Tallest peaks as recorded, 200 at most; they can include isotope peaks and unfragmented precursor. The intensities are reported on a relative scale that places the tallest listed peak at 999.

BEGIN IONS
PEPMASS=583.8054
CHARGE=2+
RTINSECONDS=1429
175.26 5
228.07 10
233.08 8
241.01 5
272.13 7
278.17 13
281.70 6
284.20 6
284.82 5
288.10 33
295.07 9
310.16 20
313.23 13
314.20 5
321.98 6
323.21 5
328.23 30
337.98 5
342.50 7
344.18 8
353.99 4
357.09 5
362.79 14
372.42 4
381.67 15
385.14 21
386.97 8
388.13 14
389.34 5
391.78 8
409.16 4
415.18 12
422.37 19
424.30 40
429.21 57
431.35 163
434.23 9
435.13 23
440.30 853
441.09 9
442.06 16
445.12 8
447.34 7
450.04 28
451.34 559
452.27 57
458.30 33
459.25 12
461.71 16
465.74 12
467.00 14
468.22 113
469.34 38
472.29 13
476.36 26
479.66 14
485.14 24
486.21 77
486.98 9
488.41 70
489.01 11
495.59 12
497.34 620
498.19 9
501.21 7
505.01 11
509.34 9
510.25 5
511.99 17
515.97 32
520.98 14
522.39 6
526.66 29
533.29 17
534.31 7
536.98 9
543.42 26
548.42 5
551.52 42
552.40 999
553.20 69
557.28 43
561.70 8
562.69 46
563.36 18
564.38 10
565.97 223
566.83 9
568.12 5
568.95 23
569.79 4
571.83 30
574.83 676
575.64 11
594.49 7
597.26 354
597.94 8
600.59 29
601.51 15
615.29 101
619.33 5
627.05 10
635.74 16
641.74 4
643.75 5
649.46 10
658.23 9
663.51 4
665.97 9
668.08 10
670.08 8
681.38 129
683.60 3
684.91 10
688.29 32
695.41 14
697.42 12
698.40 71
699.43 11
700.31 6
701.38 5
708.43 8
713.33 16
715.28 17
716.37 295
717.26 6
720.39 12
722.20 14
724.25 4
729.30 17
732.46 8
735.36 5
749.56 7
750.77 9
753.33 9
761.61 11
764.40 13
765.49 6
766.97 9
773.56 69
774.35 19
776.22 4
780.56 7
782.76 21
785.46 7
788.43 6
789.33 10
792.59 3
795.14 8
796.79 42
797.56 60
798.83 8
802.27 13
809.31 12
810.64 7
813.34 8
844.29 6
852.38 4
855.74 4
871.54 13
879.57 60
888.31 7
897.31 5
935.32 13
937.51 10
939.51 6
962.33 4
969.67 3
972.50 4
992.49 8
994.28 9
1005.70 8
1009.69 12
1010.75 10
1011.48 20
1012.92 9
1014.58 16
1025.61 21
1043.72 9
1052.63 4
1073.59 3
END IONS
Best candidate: (+42.01)-MNPTETK(+304.21)
Certainty: 99%
Modified residues: acetylation on the N-terminus and a TMTpro tag on K7
Molecular formula: C43[13C]7H84N10[15N]2O17S
Calculated monoisotopic mass: 1165.5974 Da
Share of listed intensity explained: 70%
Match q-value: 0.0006
Species: Homo sapiens
Order taken from the database: none
Peak labels: 451.34 -> y1; 552.40 -> y2; 681.38 -> y3; 879.57 -> y5; 440.30 -> y5^2; 497.34 -> y6^2; 288.10 -> b2; 385.14 -> b3; 486.21 -> b4; 615.29 -> b5; 716.37 -> b6; 431.35 -> y5-18^2; 468.22 -> b4-18; 597.26 -> b5-18; 698.40 -> b6-18; 458.30 -> a4; 688.29 -> a6; 574.83 -> parent-18^2; 452.27 -> y1 M+1; 553.20 -> y2 M+1; 699.43 -> b6-18 M+1; 717.26 -> b6 M+1

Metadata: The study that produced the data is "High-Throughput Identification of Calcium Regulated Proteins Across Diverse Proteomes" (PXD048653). Species sampled: Homo sapiens. Sample conditions: strain: HEK293T; material: cell lysate, soluble fraction after heating; treatment: thermal gradient 42-62 °C (PISA); fraction: 3. Proteolysis was carried out with trypsin. Setup: Orbitrap Eclipse, CID. Expect fragment mass errors of up to 0.5 m/z.